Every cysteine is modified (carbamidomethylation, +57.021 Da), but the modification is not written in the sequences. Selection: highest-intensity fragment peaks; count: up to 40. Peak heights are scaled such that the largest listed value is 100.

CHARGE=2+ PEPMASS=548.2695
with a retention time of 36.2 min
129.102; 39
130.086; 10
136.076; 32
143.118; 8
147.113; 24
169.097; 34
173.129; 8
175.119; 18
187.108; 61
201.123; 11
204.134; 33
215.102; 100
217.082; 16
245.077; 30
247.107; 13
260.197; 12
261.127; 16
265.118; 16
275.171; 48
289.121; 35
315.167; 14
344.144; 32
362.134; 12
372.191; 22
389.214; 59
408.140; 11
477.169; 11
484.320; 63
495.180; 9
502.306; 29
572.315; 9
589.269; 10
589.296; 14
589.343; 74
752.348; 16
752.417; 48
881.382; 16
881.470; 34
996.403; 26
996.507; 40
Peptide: VDEYSLNAGK
Match probability: 0.99
Modified residues: none
Formula: C47H74N12O18
Calculated monoisotopic mass: 1094.5244 Da
Protein match: Hexokinase-1 (HK1, P19367)
Protein positions: 729-738
Species: Homo sapiens
Neutral mass: 1094.524 Da
Order taken from the database: V1-D2, Y4-L6
Assignments: 129.102 = y1-H2O, 130.086 = y1-NH3, 136.076 = imm. Y, 147.113 = y1, 173.129 = int SL-CO, 187.108 = a2, 201.123 = int SL, 204.134 = y2, 215.102 = b2, 217.082 = int DE-CO, 245.077 = int DE, 275.171 = y3, 315.167 = int SLN, 344.144 = b3, 372.191 = y4-NH3, 389.214 = y4, 408.140 = int DEY

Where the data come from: Organism: Homo sapiens. The sample: clinical group: histologically normal; time: adult; material: frontal cortex; extract: basic reversed-phase peptide fractionation; method: basic reversed-phase fractionation, LTQ Orbitrap Elite; fraction: 20. Fragmented using HCD.